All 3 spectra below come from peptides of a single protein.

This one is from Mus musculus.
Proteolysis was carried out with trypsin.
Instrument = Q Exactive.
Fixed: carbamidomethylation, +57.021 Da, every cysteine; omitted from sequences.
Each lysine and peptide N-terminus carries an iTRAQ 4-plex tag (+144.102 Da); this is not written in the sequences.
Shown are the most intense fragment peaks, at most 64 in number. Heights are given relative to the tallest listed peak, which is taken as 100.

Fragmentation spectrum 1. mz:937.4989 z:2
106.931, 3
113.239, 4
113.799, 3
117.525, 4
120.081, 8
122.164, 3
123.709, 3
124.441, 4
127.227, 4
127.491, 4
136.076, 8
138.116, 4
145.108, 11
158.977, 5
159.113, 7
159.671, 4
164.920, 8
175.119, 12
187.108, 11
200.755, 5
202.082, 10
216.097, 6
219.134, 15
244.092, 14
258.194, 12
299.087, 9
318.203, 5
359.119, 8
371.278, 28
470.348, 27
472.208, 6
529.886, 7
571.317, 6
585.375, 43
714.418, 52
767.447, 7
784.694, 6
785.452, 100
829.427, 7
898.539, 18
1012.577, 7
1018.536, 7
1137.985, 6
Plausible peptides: {"LIVDEAINEDNSVVSL": "99%"}
Peak annotations: b6 785.452, b5 714.418, b4 585.375, b2 371.278, b3 470.348, b7 898.539, y2 219.134, int(NE) 244.092, b1 258.194, int(SV) 187.108, intact tag 145.108, int(NS) 202.082, int(NED) 359.119, b8 1012.577, b6-H2O 767.447, int(SV-CO) 159.113, int(NE-CO) 216.097, int(INED) 472.208, y3 318.203

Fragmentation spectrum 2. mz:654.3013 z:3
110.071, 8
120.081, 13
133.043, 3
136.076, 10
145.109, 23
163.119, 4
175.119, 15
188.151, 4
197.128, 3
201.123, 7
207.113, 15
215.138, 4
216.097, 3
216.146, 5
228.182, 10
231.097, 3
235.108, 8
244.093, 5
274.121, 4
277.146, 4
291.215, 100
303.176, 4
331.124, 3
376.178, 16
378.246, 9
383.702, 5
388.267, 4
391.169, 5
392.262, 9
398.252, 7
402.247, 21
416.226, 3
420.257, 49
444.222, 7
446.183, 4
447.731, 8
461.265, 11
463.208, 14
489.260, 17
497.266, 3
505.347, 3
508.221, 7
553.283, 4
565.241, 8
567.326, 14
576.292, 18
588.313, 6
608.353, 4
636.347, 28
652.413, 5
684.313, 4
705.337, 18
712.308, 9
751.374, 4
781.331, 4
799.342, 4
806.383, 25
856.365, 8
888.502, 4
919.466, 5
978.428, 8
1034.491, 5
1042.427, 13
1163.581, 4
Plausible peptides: {"M(ox)TN(deam)GFSGADLTEICQR": "98%"}
Peak annotations: y6 806.383, intact tag 145.109, y5 705.337, y4 576.292, y1 175.119, y3 463.208, b9 1042.427, imm. F 120.081, b5 712.308, b4 565.241, b7 856.365, b9-CH4SO 978.428, b3-CH4SO 444.222, b3 508.221, y7 919.466, y8 1034.491, int(GAD) 244.093, y3-NH3 446.183, a5 684.313, y2 303.176, b6 799.342, b6-H2O 781.331, int(SGAD) 331.124, imm. C(cam) 133.043, int(SGA) 216.097

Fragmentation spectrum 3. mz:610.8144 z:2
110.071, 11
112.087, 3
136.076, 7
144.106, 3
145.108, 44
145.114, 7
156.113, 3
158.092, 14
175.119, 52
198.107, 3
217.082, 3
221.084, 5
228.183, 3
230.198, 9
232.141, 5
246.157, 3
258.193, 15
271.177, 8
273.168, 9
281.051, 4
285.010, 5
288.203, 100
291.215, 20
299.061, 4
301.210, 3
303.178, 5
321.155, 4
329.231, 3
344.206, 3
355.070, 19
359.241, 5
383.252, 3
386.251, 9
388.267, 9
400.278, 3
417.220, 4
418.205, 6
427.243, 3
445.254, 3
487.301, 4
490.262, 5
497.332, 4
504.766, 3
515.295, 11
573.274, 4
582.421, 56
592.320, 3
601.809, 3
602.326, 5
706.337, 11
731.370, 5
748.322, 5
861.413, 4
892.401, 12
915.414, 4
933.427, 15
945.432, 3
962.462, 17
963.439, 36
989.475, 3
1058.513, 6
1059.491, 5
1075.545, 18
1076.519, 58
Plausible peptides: {"LAGESESN(deam)LR": "99%"}
Peak annotations: y2 288.203, y1 175.119, intact tag 145.108, y9 963.439, b8 933.427, b1 258.193, y1-NH3 158.092, y8 892.401, b4 515.295, y6 706.337, b3 386.251, a1 230.198, y2-NH3 271.177, b5 602.326, b6 731.370, y4 490.262, a4 487.301, b8-H2O 915.414, b2 329.231, y9-H2O 945.432, imm. R-NH3 112.087, parent-H2O²⁺ 601.809, int(ES) 217.082

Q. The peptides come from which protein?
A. Transitional endoplasmic reticulum ATPase (Vcp, Q01853).

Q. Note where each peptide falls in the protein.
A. LIVDEAINEDNSVVSL (26-41), LAGESESNLR (278-287), MTNGFSGADLTEICQR (678-693).

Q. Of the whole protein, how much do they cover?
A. Covered residues: 42/806 (5%).